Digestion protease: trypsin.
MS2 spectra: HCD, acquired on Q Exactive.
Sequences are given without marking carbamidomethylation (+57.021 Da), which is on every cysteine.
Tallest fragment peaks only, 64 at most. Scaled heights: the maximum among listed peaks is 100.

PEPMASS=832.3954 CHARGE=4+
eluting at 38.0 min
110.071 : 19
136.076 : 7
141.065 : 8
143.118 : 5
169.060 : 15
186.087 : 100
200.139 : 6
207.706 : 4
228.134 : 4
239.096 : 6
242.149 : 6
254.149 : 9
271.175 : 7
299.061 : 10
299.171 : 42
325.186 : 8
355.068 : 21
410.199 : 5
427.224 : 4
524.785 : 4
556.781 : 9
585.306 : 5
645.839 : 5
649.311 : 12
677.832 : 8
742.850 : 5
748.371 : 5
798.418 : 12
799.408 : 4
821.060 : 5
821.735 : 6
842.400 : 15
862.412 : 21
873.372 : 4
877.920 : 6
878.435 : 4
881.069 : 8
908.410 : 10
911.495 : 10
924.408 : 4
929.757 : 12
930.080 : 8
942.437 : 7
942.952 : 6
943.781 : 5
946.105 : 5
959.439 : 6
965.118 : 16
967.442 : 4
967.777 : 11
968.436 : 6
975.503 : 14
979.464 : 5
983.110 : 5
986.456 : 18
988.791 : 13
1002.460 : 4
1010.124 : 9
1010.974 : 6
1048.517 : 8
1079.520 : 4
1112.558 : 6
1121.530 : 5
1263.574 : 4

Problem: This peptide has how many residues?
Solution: Length: 30 residues.

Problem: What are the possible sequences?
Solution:
- ANLAGLM[Oxidation]DGYFHHEASIEGGQHLNVNVM[Oxidation]NR (prob. 0.99)

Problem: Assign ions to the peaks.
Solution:
186.087	b(2)
299.171	b(3)
862.412	y(7)
110.071	imm(H)
986.456	y(26) 3+
169.060	b(2)-NH3
842.400	y(15) 2+
975.503	y(8)
649.311	y(5)
929.757	y(24) 3+
798.418	y(7)-CH4SO
967.777	y(25) 3+ iso1
911.495	y(8)-CH4SO
556.781	y(9) 2+
1010.124	y(27) 3+
677.832	y(12) 2+
942.437	y(17) 2+
136.076	imm(Y)
271.175	a(3)
877.920	y(16) 2+
242.149	internal LAG
200.139	internal NL-CO
1010.974	y(18) 2+
1112.558	y(9)
585.306	y(5)-CH4SO
748.371	y(6)
410.199	b(5)-NH3
524.785	y(9)-CH4SO 2+
427.224	b(5)
228.134	internal NL
1079.520	y(19) 2+
1002.460	y(18)-NH3 2+
967.442	y(25) 3+

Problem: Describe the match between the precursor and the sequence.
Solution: The computed m/z is 832.3912; the error is therefore +5.1 ppm.